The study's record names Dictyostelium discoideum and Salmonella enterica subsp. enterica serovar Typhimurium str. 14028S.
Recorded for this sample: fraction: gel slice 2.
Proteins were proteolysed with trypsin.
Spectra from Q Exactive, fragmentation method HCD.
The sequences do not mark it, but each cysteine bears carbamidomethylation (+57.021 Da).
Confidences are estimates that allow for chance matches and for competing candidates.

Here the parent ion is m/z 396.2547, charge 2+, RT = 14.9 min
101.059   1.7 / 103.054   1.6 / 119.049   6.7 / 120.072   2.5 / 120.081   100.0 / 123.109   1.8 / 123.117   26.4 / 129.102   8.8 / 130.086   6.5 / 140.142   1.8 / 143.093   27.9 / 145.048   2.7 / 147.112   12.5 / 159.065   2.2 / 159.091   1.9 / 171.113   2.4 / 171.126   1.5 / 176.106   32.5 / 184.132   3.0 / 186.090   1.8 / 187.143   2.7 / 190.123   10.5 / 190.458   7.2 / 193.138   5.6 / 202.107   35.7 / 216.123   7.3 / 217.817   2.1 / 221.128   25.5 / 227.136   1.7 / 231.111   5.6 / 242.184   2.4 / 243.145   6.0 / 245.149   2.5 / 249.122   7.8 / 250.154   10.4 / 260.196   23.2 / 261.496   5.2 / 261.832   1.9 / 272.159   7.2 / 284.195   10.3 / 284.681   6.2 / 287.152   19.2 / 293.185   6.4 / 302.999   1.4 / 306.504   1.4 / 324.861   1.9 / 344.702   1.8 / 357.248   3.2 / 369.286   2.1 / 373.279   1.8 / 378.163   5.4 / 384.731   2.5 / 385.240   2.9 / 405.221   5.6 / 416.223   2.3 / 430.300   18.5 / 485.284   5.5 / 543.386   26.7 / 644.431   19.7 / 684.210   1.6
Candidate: FTIGILK - 99%
Elemental formula: C39H66N8O9
Marked peaks: 120.081 -> immonium F, 129.102 -> y1-H2O, 130.086 -> y1-NH3, 147.112 -> y1, 171.113 -> internal IG, 221.128 -> a2, 231.111 -> b2-H2O, 242.184 -> y2-H2O, 249.122 -> b2, 260.196 -> y2, 272.159 -> internal TIG, 284.195 -> internal IGI, 373.279 -> y3, 385.240 -> internal TIGI, 430.300 -> y4, 543.386 -> y5, 644.431 -> y6